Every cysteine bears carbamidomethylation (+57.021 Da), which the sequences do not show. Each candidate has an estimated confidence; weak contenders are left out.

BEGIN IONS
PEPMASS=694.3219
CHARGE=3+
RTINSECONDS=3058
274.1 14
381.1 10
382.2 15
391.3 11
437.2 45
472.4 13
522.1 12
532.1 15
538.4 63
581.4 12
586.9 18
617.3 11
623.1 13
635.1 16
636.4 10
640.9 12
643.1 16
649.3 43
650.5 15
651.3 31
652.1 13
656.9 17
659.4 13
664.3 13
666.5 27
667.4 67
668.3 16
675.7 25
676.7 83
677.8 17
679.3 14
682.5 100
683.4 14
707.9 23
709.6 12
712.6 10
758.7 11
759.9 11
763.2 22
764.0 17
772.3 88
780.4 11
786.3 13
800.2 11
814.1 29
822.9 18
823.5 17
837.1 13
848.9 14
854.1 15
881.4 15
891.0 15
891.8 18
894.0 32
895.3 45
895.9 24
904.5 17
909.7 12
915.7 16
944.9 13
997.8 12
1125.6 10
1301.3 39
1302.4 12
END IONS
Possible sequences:
1. LYNFTM[Oxidation]EQEELETYVR (secure, 99%)
PTMs: oxidation on M6 | Formula: C92H137N21O32S | Calculated mass: 2079.9459 Da | Mass error: -1.0 ppm | Matched intensity: 35% | Bond coverage: 6 of 15 | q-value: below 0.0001 | Observed mass: 2079.944 Da
Fragment assignments: 772.3 [y12++ or b12++], 667.4 [y5], 538.4 [y4 or b4], 437.2 [y3], 894.0 [y14-H2O++], 651.3 [b10++], 814.1 [b13-H2O++], 707.9 [b11++], 586.9 [b9++], 822.9 [b13++], 904.5 [b14++], 668.3 [y5 isotope], 274.1 [y2], 837.1 [y13-H2O++], 391.3 [b3], 780.4 [y6]

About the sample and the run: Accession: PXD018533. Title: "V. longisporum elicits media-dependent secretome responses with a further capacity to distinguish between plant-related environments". The sample was obtained from Verticillium longisporum. The study compares the secreted proteins (exoproteome) of the vascular plant pathogen Verticillium longisporum grown in different media, including non-plant media, pectin-rich simulated xylem medium and xylem sap extracted from Brassica napus. Pre-grown mycelium was shifted into each medium for four days, and supernatant proteins were analysed by gel-based label-free LC-MS/MS. Sample details: strain: Vl43; material: culture supernatant (exoproteome); medium: simulated xylem medium; time: 4 days in test medium after 4 days pre-culture. Proteolytic enzyme: trypsin. Fragment spectra were generated by CID and measured on LTQ Orbitrap Velos. Low-resolution MS/MS; allow 0.5 m/z on fragment masses.